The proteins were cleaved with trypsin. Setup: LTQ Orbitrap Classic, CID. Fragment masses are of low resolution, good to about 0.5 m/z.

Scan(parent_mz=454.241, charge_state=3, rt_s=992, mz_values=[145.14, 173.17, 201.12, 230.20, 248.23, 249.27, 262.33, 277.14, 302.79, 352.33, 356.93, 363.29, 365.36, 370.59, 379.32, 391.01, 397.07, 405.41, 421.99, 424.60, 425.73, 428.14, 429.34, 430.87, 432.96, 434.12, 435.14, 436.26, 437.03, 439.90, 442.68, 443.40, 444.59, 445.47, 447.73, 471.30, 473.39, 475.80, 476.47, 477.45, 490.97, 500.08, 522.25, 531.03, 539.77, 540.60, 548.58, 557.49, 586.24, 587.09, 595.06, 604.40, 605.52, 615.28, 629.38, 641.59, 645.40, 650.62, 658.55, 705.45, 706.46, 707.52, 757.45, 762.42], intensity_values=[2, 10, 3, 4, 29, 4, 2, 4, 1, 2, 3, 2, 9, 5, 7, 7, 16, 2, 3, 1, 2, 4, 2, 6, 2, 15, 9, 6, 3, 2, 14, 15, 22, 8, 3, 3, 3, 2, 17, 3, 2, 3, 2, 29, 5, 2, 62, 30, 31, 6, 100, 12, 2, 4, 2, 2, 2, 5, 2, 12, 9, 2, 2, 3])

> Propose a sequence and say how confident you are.
1) ATQDKNVQLDTK (prob. 99%)

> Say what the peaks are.
y2	248.23
y3	363.29
y4	476.47
y5	604.40
y6^2	352.33
y8^2	473.39
y9^2	531.03
y10^2	595.06
y10^3	397.07
y11^2	645.40
b2	173.17
b7	757.45
b7^2	379.32
b8^2	443.40
b10^2	557.49
b10-H2O^2	548.58
a2	145.14
y4 M+1	477.45
y5 M+1	605.52